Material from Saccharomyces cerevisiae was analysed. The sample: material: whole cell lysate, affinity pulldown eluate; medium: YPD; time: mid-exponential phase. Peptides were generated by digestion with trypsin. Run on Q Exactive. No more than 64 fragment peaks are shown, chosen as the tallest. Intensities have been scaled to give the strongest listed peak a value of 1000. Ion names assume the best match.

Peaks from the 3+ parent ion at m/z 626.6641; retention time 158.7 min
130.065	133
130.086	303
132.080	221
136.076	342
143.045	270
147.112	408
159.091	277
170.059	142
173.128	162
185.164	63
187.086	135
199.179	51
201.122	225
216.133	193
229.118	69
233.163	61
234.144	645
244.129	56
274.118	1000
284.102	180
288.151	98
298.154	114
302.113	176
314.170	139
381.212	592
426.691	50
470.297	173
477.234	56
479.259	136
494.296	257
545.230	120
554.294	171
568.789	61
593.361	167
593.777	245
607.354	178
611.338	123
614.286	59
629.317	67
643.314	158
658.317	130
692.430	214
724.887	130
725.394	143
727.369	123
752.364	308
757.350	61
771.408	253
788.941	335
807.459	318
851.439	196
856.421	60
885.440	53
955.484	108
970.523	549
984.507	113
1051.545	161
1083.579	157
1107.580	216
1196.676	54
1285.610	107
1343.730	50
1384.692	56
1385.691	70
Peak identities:
| m/z | ion |
|---|---|
| 147.112 | y1 |
| 234.144 | y2 |
| 381.212 | y3 |
| 494.296 | y4 |
| 593.361 | y5 |
| 692.430 | y6 |
| 807.459 | y7 |
| 970.523 | y8 |
| 1107.580 | y9 |
| 554.294 | y9²⁺ |
| 724.887 | y12²⁺ |
| 788.941 | y13²⁺ |
| 302.113 | b2 |
| 545.230 | b4 |
| 658.317 | b5 |
| 771.408 | b6 |
| 593.777 | b9²⁺ |
| 1285.610 | b10 |
| 643.314 | b10²⁺ |
| 1384.692 | b11 |
| 130.086 | y1-NH3 |
| 216.133 | y2-H2O |
| 284.102 | b2-H2O |
| 274.118 | a2 |
| 201.122 | DL-CO internal |
| 229.118 | DL internal |
| 244.129 | KD internal |
| 314.170 | DVV internal |
| 470.297 | KDLL internal |
| 477.234 | YDVV internal |
| 479.259 | DLLH internal |
| 136.076 | imm Y |
| 159.091 | imm W |
| 725.394 | y12²⁺ 13C |
| 1385.691 | b11 13C |
Sequences that fit:
- DWKDLLHYDVVIFSK [firm]
Modifications: none
Elemental formula: C90H132N20O24
Monoisotopic mass: 1876.9723 Da
Mass error: -1.0 ppm
Explained intensity: 71%
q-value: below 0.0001
From protein: Arrestin-related trafficking adapter 6 (ALY1, P36117)
Organism: Saccharomyces cerevisiae
Residues whose order the peaks leave open: D1-W2